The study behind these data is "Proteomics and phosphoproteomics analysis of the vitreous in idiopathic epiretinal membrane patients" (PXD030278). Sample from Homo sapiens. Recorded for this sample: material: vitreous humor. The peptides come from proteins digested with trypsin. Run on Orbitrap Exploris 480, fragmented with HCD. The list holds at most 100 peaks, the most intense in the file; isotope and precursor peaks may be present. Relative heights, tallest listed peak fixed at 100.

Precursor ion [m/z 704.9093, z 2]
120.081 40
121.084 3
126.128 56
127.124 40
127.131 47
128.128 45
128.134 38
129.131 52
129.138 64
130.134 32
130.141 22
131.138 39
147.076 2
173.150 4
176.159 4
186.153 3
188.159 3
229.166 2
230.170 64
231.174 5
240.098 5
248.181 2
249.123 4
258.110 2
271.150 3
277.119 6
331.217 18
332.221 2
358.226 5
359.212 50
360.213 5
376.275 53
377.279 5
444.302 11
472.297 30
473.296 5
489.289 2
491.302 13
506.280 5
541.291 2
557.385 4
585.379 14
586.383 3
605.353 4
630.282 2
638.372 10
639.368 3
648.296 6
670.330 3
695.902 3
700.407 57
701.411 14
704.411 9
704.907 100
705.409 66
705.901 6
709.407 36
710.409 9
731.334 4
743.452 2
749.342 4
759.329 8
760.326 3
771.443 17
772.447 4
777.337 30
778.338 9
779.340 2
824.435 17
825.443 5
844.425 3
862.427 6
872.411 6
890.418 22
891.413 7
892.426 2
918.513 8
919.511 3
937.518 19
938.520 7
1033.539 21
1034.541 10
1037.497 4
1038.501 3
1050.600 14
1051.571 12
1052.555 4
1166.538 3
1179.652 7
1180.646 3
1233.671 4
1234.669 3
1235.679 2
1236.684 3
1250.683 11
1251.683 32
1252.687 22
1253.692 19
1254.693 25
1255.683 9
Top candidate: [TMT6plex]-EILDAFDK[TMT6plex] [confident]
Mods: a TMT 6/10/11-plex tag on the N-terminus and a TMT 6/10/11-plex tag on K8; Calculated monoisotopic mass: 1407.8015 Da; Backbone bonds with an ion: 7 of 7; Organism: Homo sapiens; Precursor neutral mass: 1407.804 Da
Labelled peaks: parent^2 = 704.907 | parent^2 iso1 = 705.409 | intact tag = 230.170 | reporter ion = 129.138 | b4 = 700.407 | reporter ion = 126.128 | y1 = 376.275 | reporter ion = 129.131 | b1 = 359.212 | reporter ion = 127.131 | reporter ion = 128.128 | reporter ion = 127.124 | Imm-F = 120.081 | reporter ion = 131.138 | reporter ion = 128.134 | y4 = 709.407 | reporter ion = 130.134 | b2 = 472.297 | reporter ion = 130.141 | b7 = 1033.539 | y6 = 937.518 | a1 = 331.217 | y5 = 824.435 | b5 = 771.443 | b3 = 585.379 | b4 iso1 = 701.411 | y7 = 1050.600 | y2 = 491.302 | a2 = 444.302 | y3 = 638.372 | b7 iso1 = 1034.541 | y4 iso1 = 710.409 | b6 = 918.513 | y6 iso1 = 938.520 | b2 iso1 = 473.296 | y1 iso1 = 377.279 | y5 iso1 = 825.443 | b1 iso1 = 360.213 | intact tag iso1 = 231.174 | b5 iso1 = 772.447 | a3 = 557.385 | b3 iso1 = 586.383 | b6 iso1 = 919.511 | parent-H2O^2 = 695.902 | Imm-F iso1 = 121.084 | a1 iso1 = 332.221 | a5 = 743.452